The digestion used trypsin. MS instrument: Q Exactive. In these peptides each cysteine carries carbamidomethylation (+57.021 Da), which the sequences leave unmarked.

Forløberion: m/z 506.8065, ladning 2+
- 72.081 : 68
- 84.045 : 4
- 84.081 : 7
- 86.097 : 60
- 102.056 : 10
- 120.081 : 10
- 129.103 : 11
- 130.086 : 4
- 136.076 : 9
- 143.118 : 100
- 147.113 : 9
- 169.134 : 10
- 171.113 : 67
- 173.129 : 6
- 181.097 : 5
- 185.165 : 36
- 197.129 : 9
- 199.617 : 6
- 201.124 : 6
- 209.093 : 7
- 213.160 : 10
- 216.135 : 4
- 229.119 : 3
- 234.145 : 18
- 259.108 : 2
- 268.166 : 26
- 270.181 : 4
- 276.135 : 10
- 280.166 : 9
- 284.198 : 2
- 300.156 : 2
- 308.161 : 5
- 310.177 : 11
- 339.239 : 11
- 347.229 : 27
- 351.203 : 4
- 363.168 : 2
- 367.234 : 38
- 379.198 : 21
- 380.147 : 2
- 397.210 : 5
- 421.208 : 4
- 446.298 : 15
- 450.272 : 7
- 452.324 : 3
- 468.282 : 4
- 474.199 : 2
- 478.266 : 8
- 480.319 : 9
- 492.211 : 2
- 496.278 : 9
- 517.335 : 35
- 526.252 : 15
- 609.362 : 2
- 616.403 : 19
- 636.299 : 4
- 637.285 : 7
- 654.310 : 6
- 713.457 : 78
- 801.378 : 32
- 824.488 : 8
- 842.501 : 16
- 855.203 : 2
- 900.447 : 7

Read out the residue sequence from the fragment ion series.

A precursor at m/z 506.8065 with charge 2+ means a neutral mass of 1011.598 Da.

The y ladder begins at 19.018 (water plus a proton) and is read from the C-terminus:
y1 147.113: +128.095 = K
y2 234.145: +87.032 = S
y3 347.229: +113.084 = L/I
y4 446.298: +99.069 = V
y5 517.335: +71.037 = A
y6 616.403: +99.068 = V
y7 713.457: +97.054 = P
y8 842.501: +129.044 = E
From the final y ion to the full peptide (MH+): 170.10 = a gap that could be A + V, or G + L/I

b ions in order from the N-terminus, measured from a proton (1.007):
b2 171.113: +170.106 = a gap that could be A + V, or G + L/I
b3 300.156: +129.043 = E
b4 397.210: +97.054 = P
b5 496.278: +99.068 = V

Partial sequence: {170.106}EPVAVLSK. L is written for L/I.

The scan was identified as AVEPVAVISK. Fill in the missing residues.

170.106: AV, 170.106 by calculation
The peptide's calculated mass is 1011.596 Da.

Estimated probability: 0.99
Assigned peaks:
m/z 72.08: imm. V
m/z 84.05: imm. E-H2O
m/z 84.08: imm. K-NH3
m/z 86.10: imm. L/I
m/z 102.06: imm. E
m/z 129.10: y1-H2O
m/z 130.09: y1-NH3
m/z 143.12: a2
m/z 147.11: y1
m/z 169.13: PV-CO internal
m/z 171.11: b2
m/z 173.13: IS-CO internal
m/z 197.13: PV internal
m/z 201.12: IS internal
m/z 216.14: y2-H2O
m/z 229.12: VE internal
m/z 234.15: y2
m/z 268.17: PVA internal
m/z 270.18: VAV internal
m/z 284.20: AVI internal
m/z 300.16: b3
m/z 347.23: y3
m/z 367.23: PVAV internal
m/z 379.20: b4-H2O
m/z 397.21: b4
m/z 446.30: y4
m/z 468.28: a5
m/z 478.27: b5-H2O
m/z 480.32: PVAVI internal
m/z 496.28: b5
m/z 517.34: y5
m/z 616.40: y6
m/z 713.46: y7
m/z 824.49: y8-H2O
m/z 842.50: y8
Probably co-isolated: IVFQSEYK/2 at m/z 507.27, with b2 213.16, y2 310.18, y4 526.25, y5 654.31, y6 801.38, y7 900.45